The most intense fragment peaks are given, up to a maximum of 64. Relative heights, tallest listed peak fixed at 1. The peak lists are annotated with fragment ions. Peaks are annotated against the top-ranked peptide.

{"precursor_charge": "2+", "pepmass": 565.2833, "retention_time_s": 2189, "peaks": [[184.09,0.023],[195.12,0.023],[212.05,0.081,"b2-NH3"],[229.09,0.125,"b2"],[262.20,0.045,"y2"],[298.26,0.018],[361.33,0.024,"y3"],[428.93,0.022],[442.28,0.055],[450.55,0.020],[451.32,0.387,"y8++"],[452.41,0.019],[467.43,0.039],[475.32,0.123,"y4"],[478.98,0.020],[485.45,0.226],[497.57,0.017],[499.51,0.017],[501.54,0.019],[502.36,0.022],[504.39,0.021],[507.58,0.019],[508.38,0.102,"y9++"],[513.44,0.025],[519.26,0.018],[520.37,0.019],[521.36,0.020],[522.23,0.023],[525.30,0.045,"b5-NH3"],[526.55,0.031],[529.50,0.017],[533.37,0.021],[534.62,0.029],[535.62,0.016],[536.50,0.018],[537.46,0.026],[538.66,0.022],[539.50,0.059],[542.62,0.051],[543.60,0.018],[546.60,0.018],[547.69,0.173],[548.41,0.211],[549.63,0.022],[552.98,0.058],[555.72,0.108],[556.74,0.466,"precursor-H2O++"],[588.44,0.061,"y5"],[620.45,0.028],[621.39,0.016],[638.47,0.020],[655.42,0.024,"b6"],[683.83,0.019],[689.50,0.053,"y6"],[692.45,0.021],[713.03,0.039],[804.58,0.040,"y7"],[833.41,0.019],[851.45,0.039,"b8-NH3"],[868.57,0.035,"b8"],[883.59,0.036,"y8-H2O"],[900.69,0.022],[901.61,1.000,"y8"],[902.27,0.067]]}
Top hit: NNPDTLNVSR
Confidence: very strong, 99%
PTMs: none; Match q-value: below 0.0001; Taxon: Staphylococcus aureus; Precursor neutral mass: 1128.552 Da; Residues whose order the peaks leave open: S9-R10

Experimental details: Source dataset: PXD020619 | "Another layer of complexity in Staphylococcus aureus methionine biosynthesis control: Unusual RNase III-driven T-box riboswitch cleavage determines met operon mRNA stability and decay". The sample originates from Staphylococcus aureus subsp. aureus str. Newman. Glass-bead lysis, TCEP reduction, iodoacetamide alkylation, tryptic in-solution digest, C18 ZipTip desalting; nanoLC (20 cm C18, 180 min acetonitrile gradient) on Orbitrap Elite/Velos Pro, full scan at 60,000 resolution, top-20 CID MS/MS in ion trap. Proteolytic enzyme: trypsin. Fragmentation | CID. Low-resolution MS/MS; allow 0.5 m/z on fragment masses.